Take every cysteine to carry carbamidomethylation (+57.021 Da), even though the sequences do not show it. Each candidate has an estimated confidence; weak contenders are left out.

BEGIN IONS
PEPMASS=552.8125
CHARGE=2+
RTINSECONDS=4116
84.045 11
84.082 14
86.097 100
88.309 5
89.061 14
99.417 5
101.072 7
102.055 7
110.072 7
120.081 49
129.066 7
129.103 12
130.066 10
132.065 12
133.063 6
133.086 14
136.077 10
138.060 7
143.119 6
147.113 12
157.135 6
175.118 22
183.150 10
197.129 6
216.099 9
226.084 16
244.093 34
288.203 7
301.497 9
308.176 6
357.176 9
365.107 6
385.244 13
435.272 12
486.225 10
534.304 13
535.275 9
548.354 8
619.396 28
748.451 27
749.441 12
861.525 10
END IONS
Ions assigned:
ion	m/z
immonium E-H2O	84.045
immonium L/I	86.097
immonium Q	101.072
immonium E	102.055
immonium F	120.081
y1	175.118
a2	216.099
b2-H2O	226.084
b2	244.093
y2	288.203
b3	357.176
y3	435.272
b4	486.225
y4	548.354
y5	619.396
y7	861.525
Best candidate: [+27.9949]-SQLEAIFLR
Confidence: probable, 90%
Lower-ranked matches: none
Modified residues: formylation on the N-terminus
Chemical formula: C50H81N13O15
Share of listed intensity explained: 57%
Backbone bonds with an ion: 7 of 8
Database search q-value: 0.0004
Protein match: 5'-3' exonuclease PLD3 (PLD3, Q8IV08)
Position in protein: 458-466
Taxon: Homo sapiens
Neutral mass: 1103.610 Da
Order not shown by the fragments: S1-Q2

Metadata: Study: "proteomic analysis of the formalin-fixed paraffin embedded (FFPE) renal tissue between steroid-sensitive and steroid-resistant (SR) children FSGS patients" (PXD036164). Taxon: Homo sapiens. Pediatric focal segmental glomerulosclerosis patients were compared by steroid response to find proteins and pathways linked to steroid resistance. Formalin-fixed paraffin-embedded renal biopsies from steroid-sensitive and steroid-resistant patients were profiled by label-free LC-MS/MS proteomics. The protease here was trypsin. Instrument: Q Exactive HF; fragmentation: HCD.